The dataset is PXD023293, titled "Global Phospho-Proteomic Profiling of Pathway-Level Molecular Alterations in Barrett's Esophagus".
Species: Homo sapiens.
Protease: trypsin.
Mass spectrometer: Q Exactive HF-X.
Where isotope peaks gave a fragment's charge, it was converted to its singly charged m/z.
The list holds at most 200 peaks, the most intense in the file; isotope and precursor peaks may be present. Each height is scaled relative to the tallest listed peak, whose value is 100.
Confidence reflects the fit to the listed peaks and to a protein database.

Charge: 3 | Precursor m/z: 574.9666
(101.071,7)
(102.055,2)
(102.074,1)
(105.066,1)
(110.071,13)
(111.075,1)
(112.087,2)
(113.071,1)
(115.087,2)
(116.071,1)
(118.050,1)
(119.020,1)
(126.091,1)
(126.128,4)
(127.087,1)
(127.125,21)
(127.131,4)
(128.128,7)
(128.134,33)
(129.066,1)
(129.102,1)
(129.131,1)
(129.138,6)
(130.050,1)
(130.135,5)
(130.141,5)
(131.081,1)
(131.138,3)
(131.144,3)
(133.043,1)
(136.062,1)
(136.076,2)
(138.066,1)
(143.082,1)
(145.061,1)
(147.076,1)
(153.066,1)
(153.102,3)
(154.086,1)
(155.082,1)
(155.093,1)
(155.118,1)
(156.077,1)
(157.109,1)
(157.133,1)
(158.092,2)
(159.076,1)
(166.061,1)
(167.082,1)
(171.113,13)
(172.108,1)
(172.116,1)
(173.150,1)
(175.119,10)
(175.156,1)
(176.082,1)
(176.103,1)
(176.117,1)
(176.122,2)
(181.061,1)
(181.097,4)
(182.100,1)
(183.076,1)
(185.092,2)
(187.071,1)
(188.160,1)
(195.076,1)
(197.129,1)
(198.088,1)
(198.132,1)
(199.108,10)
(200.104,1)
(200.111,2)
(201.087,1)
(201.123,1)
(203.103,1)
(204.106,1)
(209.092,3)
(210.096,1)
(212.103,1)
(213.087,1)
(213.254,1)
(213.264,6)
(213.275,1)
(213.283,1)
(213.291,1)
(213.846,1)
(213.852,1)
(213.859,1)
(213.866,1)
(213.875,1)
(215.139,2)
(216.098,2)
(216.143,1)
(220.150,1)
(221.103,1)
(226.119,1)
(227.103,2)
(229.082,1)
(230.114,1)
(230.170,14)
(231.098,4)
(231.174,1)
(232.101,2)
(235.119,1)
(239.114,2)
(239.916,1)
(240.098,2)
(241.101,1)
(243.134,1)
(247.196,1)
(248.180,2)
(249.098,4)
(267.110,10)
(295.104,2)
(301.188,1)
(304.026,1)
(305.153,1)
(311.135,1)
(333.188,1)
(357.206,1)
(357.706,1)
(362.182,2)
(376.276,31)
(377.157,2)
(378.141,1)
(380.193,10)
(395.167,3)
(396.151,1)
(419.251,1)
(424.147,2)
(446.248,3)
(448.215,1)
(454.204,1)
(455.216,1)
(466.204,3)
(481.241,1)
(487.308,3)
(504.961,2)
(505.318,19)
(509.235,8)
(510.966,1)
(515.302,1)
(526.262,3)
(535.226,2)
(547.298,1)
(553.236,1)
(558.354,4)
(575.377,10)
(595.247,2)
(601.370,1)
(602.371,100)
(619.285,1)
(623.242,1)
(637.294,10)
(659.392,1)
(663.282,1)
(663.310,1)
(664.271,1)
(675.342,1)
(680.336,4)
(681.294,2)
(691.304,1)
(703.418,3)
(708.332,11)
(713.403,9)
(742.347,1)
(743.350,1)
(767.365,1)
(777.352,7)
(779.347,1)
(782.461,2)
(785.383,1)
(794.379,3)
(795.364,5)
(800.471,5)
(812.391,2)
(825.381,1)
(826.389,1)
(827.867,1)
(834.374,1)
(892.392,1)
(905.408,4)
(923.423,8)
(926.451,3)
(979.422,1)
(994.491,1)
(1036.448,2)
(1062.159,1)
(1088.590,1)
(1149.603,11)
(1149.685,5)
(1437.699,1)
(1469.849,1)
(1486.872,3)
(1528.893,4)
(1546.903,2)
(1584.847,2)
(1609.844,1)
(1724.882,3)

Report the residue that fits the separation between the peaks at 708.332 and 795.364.
Subtraction gives 87.032, which matches the residue mass of serine (S) (87.032).

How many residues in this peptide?
It contains 13 residues.

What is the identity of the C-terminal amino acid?
It is lysine (K).

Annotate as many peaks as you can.
376.276: y1 +K[+229.1629] | 505.318: y2 +E | 602.371: y3 +P | 703.418: y4 +T | 800.471: y5 +P | 243.134: b2 +LE | 380.193: b3 +H | 509.235: b4 +E | 637.294: b5 +Q | 708.332: b6 +A | 795.364: b7 +S | 923.423: b8 +Q | 487.308: y2-H2O | 782.461: y5-H2O | 362.182: b3-H2O | 619.285: b5-H2O | 691.304: b6-NH3 | 777.352: b7-H2O | 905.408: b8-H2O | 215.139: a2 | 481.241: a4 | 680.336: a6 | 767.365: a7 | 131.081: AS-CO internal | 159.076: AS internal | 171.113: PT-CO internal | 172.108: QA-CO internal | 181.097: PT-H2O internal | 198.088: SQ-H2O internal | 199.108: PT internal | 200.104: QA internal | 209.092: PE-H2O internal | 216.098: SQ internal | 226.119: QP internal | 227.103: PE internal | 239.114: EH-CO internal | 249.098: EH-H2O internal | 267.110: EH internal | 377.157: HEQ-H2O internal | 378.141: EHE-H2O internal | 395.167: HEQ internal | 396.151: EHE internal | 466.204: HEQA internal | 101.071: immonium Q | 102.055: immonium E | 110.071: immonium H | 230.170: intact tag | 126.128: reporter ion | 127.125: reporter ion | 127.131: reporter ion | 128.128: reporter ion | 128.134: reporter ion | 129.131: reporter ion | 129.138: reporter ion | 130.135: reporter ion | 130.141: reporter ion | 131.138: reporter ion | 131.144: reporter ion | 102.074: immonium Q 13C | 111.075: immonium H 13C | 172.116: PT-CO internal 13C | 182.100: PT-H2O internal 13C | 200.111: PT internal 13C | 210.096: PE-H2O internal 13C | 216.143: a2 13C | 231.174: intact tag 13C

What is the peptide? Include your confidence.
{"LEHEQASQPTPEK[+229.1629]": "99%"}

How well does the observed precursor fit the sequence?
The error is -0.4 ppm, given a calculated m/z of 574.9668.

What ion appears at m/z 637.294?
The peak at m/z 637.294 is the ion b5, which here means the first 5 residues (LEHEQ), charge 1+.